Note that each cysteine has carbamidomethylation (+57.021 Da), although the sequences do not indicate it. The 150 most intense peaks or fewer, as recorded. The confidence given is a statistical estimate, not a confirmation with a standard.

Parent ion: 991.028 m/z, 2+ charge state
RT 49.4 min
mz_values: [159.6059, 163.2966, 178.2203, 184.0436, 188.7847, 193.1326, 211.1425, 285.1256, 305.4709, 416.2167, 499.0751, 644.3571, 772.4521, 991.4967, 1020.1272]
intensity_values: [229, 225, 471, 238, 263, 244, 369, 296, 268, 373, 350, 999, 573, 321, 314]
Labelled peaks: [(644.3571, "y6"), (772.4521, "y7"), (416.2167, "b3"), (285.1256, "b2-H2O")]
Top hit: (ac)-M(ox)ILEAAFLYVKPELASK
Confidence: low
Neutral mass: 1980.041 Da

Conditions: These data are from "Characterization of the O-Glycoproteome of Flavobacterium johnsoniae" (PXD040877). Derived from Flavobacterium johnsoniae UW101. The sample: strain: UW101; material: soluble fraction; extract: SDS-PAGE gel bands, trypsin digest. The digesting enzyme was trypsin. Spectra from Orbitrap Fusion Lumos.